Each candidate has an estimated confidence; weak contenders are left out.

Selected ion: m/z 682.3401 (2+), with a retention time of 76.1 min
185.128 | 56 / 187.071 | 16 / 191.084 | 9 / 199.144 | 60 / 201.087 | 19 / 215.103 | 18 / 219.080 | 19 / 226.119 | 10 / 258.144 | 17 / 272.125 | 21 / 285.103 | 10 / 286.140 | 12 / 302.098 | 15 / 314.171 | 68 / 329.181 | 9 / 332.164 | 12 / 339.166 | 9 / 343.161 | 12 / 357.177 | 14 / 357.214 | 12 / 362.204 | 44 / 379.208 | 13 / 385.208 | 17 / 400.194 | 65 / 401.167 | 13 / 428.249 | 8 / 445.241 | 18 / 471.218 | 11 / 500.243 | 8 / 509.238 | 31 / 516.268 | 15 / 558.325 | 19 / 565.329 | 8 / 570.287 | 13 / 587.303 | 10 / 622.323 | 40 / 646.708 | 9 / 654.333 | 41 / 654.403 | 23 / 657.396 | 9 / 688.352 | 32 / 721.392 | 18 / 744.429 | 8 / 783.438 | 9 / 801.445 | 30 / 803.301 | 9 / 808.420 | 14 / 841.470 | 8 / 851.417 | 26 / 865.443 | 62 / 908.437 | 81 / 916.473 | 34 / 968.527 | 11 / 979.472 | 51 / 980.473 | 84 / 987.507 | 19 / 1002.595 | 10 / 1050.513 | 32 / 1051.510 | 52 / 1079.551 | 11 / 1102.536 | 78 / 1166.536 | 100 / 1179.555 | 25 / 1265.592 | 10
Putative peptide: LAEAAGYTAHFGR, probability 0.99
Molecular formula: C61H90N18O18
Explained intensity: 29%
Bond coverage: 9 of 12
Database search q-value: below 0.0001
Peak annotations:
mz,ion
379.21,y3 +FGR
516.27,y4 +H
587.30,y5 +A
688.35,y6 +T
851.42,y7 +Y
908.44,y8 +G
979.47,y9 +A
1050.51,y10 +A
1179.56,y11 +E
185.13,b2 +LA
314.17,b3 +E
385.21,b4 +A
357.21,a4
272.13,internal AEA
343.16,internal AEAA
Likely also present: VVDADGSVLM[Oxidation]SQK [z=2] - b2 199.14, y3 362.20, y4 509.24, y5 622.32, y6 721.39, y7 808.42, y8 865.44, y9 980.47, y10 1051.51, y11 1166.54

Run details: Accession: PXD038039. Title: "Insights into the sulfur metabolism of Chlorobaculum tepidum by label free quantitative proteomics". Sample: Chlorobaculum tepidum TLS. The sample: material: whole cell lysate; time: 40 hours post incubation. The digestion used trypsin. The experiment used HCD for fragmentation.